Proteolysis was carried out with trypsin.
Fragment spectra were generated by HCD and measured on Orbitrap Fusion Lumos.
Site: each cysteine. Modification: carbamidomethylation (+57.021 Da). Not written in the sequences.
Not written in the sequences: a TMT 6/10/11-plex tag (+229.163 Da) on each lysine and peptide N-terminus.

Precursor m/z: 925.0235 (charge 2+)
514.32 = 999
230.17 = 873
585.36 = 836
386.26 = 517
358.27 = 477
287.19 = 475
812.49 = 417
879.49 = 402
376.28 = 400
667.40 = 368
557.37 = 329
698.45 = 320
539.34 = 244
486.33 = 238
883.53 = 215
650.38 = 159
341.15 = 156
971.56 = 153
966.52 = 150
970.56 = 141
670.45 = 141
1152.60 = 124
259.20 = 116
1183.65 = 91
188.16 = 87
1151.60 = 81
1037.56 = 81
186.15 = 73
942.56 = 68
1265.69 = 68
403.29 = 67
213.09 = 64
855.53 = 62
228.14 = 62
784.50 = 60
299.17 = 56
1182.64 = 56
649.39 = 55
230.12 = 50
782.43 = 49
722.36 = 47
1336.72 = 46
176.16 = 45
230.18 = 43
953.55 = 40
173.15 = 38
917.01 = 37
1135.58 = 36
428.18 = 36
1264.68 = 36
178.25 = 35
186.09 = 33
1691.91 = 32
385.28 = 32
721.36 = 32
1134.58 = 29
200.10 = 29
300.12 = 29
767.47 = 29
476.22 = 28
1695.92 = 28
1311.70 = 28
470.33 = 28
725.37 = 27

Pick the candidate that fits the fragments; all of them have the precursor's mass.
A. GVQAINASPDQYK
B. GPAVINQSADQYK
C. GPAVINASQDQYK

A
Compare the matched b and y ions: 18 for A, 6 for B and 6 for C.

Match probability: 99%
Peaks accounted for:
internal NA 186.09
internal QA 200.10
internal PD 213.09
internal VQ 228.14
intact tag 230.17
a1 259.20
b1 287.19
internal VQA 299.17
internal SPD 300.12
internal PDQ 341.15
a2 358.27
y1 376.28
b2 386.26
internal SPDQ 428.18
a3 486.33
b3 514.32
y2 539.34
a4 557.37
b4 585.36
y3-H2O 649.39
y3-NH3 650.38
y3 667.40
a5 670.45
b5 698.45
y4 782.43
a6 784.50
b6 812.49
a7 855.53
y5 879.49
b7 883.53
a8 942.56
y6 966.52
b8 970.56
b8+i 971.56
y7 1037.56
y8-NH3 1134.58
y8-NH3+i 1135.58
y8 1151.60
b10 1182.64
y9 1264.68